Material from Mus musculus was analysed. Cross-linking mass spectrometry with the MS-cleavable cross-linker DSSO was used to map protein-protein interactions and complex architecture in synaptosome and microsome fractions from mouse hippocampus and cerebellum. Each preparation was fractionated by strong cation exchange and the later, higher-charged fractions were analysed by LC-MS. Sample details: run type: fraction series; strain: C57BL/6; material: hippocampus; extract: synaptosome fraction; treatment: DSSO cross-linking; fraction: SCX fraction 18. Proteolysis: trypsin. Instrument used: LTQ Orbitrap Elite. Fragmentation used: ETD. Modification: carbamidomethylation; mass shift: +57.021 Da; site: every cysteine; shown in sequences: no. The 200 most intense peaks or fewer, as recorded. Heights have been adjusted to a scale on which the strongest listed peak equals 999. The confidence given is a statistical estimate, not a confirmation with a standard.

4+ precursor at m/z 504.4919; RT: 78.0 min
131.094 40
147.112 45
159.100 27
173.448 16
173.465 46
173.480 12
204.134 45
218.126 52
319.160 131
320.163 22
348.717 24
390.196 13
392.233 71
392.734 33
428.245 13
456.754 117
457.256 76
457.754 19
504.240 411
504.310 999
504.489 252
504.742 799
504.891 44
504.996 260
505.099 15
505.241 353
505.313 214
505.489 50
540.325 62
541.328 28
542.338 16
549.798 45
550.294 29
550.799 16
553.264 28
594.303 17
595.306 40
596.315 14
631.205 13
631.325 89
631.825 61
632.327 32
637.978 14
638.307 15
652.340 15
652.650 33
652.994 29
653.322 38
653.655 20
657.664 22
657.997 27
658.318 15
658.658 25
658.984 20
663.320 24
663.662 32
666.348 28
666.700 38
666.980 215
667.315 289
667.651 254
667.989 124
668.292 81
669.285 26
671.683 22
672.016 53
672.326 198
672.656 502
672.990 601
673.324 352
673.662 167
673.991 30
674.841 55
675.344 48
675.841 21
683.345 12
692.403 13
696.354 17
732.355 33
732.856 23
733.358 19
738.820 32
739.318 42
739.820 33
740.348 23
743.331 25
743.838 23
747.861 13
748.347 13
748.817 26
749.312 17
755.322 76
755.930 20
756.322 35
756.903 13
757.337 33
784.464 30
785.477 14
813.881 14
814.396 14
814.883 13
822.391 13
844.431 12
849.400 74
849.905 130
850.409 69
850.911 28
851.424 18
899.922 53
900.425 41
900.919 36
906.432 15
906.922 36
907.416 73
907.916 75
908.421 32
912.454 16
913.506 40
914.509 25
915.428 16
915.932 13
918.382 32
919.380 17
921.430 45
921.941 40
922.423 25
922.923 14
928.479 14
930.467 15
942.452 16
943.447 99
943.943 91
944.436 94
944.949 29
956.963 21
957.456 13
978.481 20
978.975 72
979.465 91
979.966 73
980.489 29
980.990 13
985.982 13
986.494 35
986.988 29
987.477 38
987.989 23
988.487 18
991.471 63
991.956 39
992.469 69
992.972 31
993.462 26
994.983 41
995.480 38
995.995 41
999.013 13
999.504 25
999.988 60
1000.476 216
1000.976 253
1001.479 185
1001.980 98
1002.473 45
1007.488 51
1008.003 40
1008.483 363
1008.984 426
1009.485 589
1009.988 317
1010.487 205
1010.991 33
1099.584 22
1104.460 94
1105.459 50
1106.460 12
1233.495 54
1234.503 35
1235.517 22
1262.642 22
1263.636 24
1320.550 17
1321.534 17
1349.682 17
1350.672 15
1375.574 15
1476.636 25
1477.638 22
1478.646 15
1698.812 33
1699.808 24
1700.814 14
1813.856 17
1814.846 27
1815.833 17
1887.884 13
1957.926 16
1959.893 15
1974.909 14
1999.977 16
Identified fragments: 131.094 -> z1; 147.112 -> y1; 204.134 -> c2; 218.126 -> z2; 319.160 -> c3; 320.163 -> c3 M+1; 348.717 -> z6²⁺; 390.196 -> c4; 392.233 -> z7²⁺; 392.734 -> z7²⁺ M+1; 456.754 -> z8²⁺; 457.256 -> z8²⁺ M+1; 457.754 -> z8²⁺ M+2; 504.489 -> precursor⁴⁺; 540.325 -> z5; 541.328 -> z5 M+1; 549.798 -> z9²⁺; 553.264 -> c5; 631.325 -> z10²⁺; 631.825 -> z10²⁺ M+1; 632.327 -> z10²⁺ M+2; 674.841 -> z11²⁺; 675.344 -> z11²⁺ M+1; 675.841 -> z11²⁺ M+2; 732.355 -> z12²⁺; 732.856 -> z12²⁺ M+1; 733.358 -> z12²⁺ M+2; 738.820 -> c12²⁺; 739.318 -> c12²⁺ M+1; 739.820 -> c12²⁺ M+2; 755.322 -> c7; 756.322 -> c7 M+1; 784.464 -> z7+H; 813.881 -> z13²⁺; 849.400 -> z14²⁺; 849.905 -> z14²⁺ M+1; 850.409 -> z14²⁺ M+2; 850.911 -> z14²⁺ M+3; 899.922 -> c15²⁺; 900.425 -> c15²⁺ M+1; 900.919 -> c15²⁺ M+2; 906.922 -> z15²⁺; 907.416 -> z15²⁺ M+1; 907.916 -> z15²⁺ M+2; 908.421 -> z15²⁺ M+3; 913.506 -> z8+H; 914.509 -> z8+H M+1; 918.382 -> c8; 919.380 -> c8 M+1; 943.447 -> c16²⁺; 943.943 -> c16²⁺ M+1; 944.436 -> c16²⁺ M+2; 1099.584 -> z9+H; 1104.460 -> c9; 1105.459 -> c9 M+1; 1106.460 -> c9 M+2; 1233.495 -> c10; 1234.503 -> c10 M+1; 1235.517 -> c10 M+2; 1262.642 -> z10+H; 1263.636 -> z10+H M+1; 1349.682 -> z11+H; 1476.636 -> c12; 1477.638 -> c12 M+1; 1478.646 -> c12 M+2; 1698.812 -> z14+H; 1699.808 -> z14+H M+1; 1700.814 -> z14+H M+2
Top hit: SVDAYDSYWESRKPPSK [0.99]
PTMs: none; Chemical formula: C90H131N23O30; Precursor mass error: -2.3 ppm; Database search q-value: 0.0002; Stretches of unproven order: S1-V2, K13-P15